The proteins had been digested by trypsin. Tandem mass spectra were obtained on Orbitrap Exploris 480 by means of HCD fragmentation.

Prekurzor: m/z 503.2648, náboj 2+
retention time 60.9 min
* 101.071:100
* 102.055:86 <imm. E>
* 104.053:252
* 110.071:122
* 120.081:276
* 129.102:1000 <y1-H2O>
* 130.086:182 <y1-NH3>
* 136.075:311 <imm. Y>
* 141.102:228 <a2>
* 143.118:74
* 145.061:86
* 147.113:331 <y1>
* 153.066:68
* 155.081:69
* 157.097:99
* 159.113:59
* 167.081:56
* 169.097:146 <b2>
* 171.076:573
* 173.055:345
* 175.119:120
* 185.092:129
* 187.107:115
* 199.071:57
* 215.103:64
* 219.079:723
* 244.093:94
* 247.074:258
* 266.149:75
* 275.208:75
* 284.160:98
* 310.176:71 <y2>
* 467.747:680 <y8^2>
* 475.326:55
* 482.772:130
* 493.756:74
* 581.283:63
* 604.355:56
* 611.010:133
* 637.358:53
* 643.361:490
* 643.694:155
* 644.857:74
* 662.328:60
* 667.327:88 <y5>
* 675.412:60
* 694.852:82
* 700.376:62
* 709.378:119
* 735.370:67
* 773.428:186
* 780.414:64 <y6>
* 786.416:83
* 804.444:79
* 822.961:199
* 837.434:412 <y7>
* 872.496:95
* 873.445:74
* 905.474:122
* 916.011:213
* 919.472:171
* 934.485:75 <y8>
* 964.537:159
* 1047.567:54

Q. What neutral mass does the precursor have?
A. Using (m/z − 1.00728) × 2, the mass is 1004.515 Da.

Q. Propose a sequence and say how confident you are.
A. APGLDELYK
Certainty: very strong, 99%